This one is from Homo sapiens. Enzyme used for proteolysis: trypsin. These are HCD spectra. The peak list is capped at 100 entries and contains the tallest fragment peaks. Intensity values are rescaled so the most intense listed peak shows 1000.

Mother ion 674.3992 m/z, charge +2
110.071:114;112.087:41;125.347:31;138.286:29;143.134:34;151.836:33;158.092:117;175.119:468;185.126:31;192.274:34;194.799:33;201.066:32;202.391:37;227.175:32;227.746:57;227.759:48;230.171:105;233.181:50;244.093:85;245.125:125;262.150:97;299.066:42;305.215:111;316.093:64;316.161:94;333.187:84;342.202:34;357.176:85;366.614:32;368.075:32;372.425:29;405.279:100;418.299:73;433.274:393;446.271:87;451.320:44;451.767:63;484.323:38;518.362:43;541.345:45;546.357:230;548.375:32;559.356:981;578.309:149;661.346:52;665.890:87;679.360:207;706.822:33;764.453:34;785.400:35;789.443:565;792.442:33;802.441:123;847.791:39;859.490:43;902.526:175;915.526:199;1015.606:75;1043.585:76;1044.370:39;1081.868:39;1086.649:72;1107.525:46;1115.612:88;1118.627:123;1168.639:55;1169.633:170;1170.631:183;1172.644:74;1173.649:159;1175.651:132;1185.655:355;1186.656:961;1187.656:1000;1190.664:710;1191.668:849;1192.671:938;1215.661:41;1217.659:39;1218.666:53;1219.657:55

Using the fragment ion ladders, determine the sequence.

Precursor m/z = 674.3992, charge = 2+, neutral mass = 1346.784 Da.

y ladder as read from the C-terminus, with water plus a proton (19.018) as the base:
y1 175.119: +156.101 = R
y2 262.150: +87.031 = S
y3 333.187: +71.037 = A
y4 446.271: +113.084 = L/I
y5 559.356: +113.085 = L/I
y7 802.441: +243.085 = tentatively D + Q, or E + N, or G + W, order unknown
y8 915.526: +113.085 = L/I
Delta mass, final y ion to intact peptide (MH+): 432.27 = Q with the terminal +304.21

b ions, from the N-terminus, starting at a proton (1.007):
b1 433.274: +432.267 = Q with the terminal +304.21
b2 546.357: +113.083 = L/I
b4 789.443: +243.086 = tentatively D + Q, or E + N, or G + W, order unknown
b5 902.526: +113.083 = L/I
b6 1015.606: +113.080 = L/I
b7 1086.649: +71.043 = A
Last b ion to whole peptide (MH+, less water): 243.13 = tentatively R + S, order unknown

Partial sequence: [TMTpro]-QL<243.086>LLASR. I and L are not distinguished.

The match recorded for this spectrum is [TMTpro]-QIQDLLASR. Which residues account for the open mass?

- QD: calculated 243.086, observed 243.086
The whole peptide comes to 1346.784 Da, against 1346.784 measured.

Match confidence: 99%
What each peak is:
* 112.087 = imm R-NH3
* 158.092 = y1-NH3
* 175.119 = y1
* 245.125 = y2-NH3
* 262.150 = y2
* 305.215 = cleaved tag
* 316.161 = y3-NH3
* 333.187 = y3
* 342.202 = int. DLL
* 357.176 = int. IQD
* 405.279 = a1
* 433.274 = b1
* 446.271 = y4
* 518.362 = a2
* 541.345 = y5-H2O
* 546.357 = b2
* 559.356 = y5
* 665.890 = precursor-NH3^2+
* 789.443 = b4
* 802.441 = y7
* 902.526 = b5
* 915.526 = y8
* 1015.606 = b6
* 1086.649 = b7